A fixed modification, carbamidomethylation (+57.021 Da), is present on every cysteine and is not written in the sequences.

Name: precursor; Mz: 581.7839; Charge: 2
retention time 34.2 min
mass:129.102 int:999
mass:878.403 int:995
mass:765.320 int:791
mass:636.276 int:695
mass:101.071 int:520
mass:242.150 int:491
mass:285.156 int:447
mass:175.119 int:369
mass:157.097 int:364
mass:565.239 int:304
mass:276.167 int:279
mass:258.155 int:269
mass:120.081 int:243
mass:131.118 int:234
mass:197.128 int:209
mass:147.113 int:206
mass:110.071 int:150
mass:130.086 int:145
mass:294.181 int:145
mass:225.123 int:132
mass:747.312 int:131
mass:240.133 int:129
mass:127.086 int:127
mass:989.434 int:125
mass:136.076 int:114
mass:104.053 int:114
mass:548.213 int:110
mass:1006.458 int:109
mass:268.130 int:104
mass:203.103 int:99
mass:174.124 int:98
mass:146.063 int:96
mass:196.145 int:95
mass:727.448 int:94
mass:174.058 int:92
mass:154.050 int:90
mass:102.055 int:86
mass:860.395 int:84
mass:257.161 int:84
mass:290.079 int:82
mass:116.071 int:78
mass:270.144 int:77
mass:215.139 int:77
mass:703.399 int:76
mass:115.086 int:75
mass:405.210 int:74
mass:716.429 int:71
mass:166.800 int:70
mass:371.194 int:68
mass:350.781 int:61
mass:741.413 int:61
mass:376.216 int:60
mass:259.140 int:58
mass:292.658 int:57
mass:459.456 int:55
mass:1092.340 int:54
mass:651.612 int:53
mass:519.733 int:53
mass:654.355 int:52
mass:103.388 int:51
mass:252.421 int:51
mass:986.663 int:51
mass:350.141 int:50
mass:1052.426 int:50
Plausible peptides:
1. (carb)-LQLEACETR [fairly confident, 90%]
PTMs: carbamylation on the N-terminus | Elemental formula: C46H79N15O18S | Monoisotopic mass: 1161.5448 Da | Matched intensity: 66% | From protein: Plectin (PLEC, Q15149) | Observed mass: 1161.553 Da
Assigned peaks: [(101.071, "imm(Q)"), (102.055, "imm(E)"), (129.102, "a1"), (157.097, "b1"), (175.119, "y1"), (242.150, "internal-QL"), (257.161, "a2"), (258.155, "y2-H2O"), (259.140, "y2-NH3"), (268.130, "b2-NH3"), (276.167, "y2"), (285.156, "b2"), (290.079, "internal-CE"), (371.194, "internal-QLE"), (405.210, "y3"), (548.213, "y4-NH3"), (565.239, "y4"), (636.276, "y5"), (747.312, "y6-H2O"), (765.320, "y6"), (860.395, "y7-H2O"), (878.403, "y7"), (989.434, "y8-NH3"), (1006.458, "y8")]

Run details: Sampled organism(s): Homo sapiens. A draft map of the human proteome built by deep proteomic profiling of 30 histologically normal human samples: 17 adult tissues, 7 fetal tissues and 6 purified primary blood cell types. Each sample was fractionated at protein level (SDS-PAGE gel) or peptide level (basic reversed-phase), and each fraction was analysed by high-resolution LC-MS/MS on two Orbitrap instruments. Conditions of this sample: clinical group: histologically normal; time: adult; material: CD4+ T cells; extract: basic reversed-phase peptide fractionation; method: basic reversed-phase fractionation, LTQ Orbitrap Velos; fraction: 21. Proteins were proteolysed with trypsin. Fragmented by HCD.